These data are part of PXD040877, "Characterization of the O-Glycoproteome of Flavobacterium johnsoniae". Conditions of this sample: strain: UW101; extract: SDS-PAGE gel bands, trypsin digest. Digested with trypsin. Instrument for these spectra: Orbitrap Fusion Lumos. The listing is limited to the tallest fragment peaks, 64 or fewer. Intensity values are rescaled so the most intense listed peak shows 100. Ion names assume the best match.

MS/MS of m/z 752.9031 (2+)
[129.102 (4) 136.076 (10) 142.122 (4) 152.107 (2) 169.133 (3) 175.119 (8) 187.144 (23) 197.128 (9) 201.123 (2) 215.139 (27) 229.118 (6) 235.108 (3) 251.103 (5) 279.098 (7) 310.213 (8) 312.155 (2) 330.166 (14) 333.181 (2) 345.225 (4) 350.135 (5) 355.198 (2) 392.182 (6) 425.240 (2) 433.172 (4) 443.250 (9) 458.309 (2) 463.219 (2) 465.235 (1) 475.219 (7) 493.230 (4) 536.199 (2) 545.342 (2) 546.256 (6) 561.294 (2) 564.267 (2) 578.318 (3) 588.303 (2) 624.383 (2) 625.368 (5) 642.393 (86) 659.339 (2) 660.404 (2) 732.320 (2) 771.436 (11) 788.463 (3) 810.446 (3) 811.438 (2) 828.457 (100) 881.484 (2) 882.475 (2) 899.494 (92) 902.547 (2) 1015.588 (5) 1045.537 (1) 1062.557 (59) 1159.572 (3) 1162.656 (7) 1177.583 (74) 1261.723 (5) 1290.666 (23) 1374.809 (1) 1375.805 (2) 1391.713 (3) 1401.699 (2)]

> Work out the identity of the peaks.
175.12 = y1; 345.23 = y3; 458.31 = y4; 545.34 = y5; 642.39 = y6; 771.44 = y7; 828.46 = y8; 899.49 = y9; 1062.56 = y10; 1177.58 = y11; 1290.67 = y12; 1391.71 = y13; 215.14 = b2; 443.25 = b4; 624.38 = y6-H2O; 625.37 = y6-NH3; 810.45 = y8-H2O; 811.44 = y8-NH3; 881.48 = y9-H2O; 882.48 = y9-NH3; 1045.54 = y10-NH3; 1159.57 = y11-H2O; 197.13 = b2-H2O; 310.21 = b3-H2O; 425.24 = b4-H2O; 588.30 = b5-H2O; 659.34 = b6-H2O; 187.14 = a2; 201.12 = internal SL; 229.12 = internal ID; 235.11 = internal YA; 251.10 = internal DY-CO; 279.10 = internal DY; 312.16 = internal TID-H2O; 330.17 = internal TID; 350.14 = internal DYA; 355.20 = internal PSLG; 392.18 = internal IDY; 463.22 = internal IDYA; 493.23 = internal TIDY; 136.08 = imm Y

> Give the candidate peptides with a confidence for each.
LTIDYAGEPSLGIR, probability 99%
Looks chimeric with: KLVFNLQTLGTIR/2 at m/z 751.96, with 660.40 = y6; 788.46 = y7; 1015.59 = y9; 1162.66 = y10; 1261.72 = y11; 1374.81 = y12